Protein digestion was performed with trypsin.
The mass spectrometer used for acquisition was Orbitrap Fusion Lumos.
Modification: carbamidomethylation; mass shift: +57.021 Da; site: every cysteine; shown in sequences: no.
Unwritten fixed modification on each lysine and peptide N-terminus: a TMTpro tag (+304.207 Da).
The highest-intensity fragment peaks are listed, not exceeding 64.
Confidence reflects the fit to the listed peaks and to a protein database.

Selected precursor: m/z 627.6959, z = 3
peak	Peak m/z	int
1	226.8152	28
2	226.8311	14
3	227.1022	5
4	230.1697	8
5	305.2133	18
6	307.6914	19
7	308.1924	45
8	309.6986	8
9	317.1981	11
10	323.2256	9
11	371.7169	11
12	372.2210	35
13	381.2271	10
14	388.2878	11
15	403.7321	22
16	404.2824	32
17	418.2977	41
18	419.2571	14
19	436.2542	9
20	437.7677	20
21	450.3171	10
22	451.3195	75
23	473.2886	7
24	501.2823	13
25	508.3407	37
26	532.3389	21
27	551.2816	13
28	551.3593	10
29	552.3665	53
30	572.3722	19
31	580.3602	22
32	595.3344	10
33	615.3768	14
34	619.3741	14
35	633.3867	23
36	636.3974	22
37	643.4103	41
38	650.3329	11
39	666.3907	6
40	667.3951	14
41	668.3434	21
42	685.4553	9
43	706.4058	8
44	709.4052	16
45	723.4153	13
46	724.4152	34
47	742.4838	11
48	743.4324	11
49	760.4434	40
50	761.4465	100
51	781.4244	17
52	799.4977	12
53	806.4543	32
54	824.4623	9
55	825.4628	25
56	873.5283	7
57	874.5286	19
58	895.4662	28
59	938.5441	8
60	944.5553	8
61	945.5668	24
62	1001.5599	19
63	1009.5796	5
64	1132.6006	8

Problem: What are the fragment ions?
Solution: 451.3195 y1, 508.3407 y2, 636.3974 y3, 418.2977 b1, 643.4103 b3, 742.4838 b4, 1001.5599 b7, 1132.6006 b8, 619.3741 y3-NH3, 305.2133 cleaved tag

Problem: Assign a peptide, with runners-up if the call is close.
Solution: LPQVSDGMIQGK (99%)

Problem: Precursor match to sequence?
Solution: That is an error of -1.5 ppm, since the calculated m/z is 627.6968.

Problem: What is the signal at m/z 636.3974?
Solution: At m/z 636.3974 the ion is y3, which denotes the last 3 residues (QGK), charge 1+.

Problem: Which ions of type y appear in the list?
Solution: y1, y2 and y3.